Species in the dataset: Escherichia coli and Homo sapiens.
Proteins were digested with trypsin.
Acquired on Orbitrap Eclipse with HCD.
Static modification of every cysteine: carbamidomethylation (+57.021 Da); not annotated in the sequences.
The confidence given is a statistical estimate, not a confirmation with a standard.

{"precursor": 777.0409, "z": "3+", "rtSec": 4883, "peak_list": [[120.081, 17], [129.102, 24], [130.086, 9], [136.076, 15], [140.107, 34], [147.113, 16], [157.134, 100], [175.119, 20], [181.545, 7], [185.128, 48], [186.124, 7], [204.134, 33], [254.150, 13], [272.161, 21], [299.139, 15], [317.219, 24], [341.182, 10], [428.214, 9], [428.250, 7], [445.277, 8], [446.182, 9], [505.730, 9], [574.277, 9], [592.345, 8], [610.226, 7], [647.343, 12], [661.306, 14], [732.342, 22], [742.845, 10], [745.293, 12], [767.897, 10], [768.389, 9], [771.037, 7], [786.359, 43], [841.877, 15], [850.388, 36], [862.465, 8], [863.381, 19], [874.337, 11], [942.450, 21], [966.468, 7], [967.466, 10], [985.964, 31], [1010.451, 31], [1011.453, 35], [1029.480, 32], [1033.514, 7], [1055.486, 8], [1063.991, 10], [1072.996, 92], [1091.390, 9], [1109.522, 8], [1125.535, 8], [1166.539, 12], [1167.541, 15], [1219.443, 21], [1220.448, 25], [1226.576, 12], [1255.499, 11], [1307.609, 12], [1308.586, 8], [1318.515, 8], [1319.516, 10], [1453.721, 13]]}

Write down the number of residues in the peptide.
It has 21 residues.

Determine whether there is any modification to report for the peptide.
Yes, the peptide has propionylation on K6.

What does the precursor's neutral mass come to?
2328.101 Da; that is (m/z − 1.00728) times 3.

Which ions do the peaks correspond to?
y1 +K 147.11 | y2 +G 204.13 | y3 +I 317.22 | y4 +Q 445.28 | y5 +F 592.35 | y13^2+ 742.85 | y14^2+ +S 786.36 | y15^2+ +Q 850.39 | y16^2+ +K[+56.0262] 942.45 | y17^2+ +S 985.96 | y18^2+ +S 1029.48 | y19^2+ +S 1073.00 | b2 +AL 185.13 | b3 +S 272.16 | y1-18 129.10 | y1-17 130.09 | y2-18 186.12 | y4-17 428.25 | y15-17^2+ 841.88 | y19-18^2+ 1063.99 | b3-18 254.15 | b4-18 341.18 | b5-18 428.21 | a2 157.13 | precursor-18^3+ 771.04 | F immonium 120.08

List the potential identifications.
ALSSSK[+56.0262]QSSSSRDDNMFQIGK
Estimated confidence: fairly confident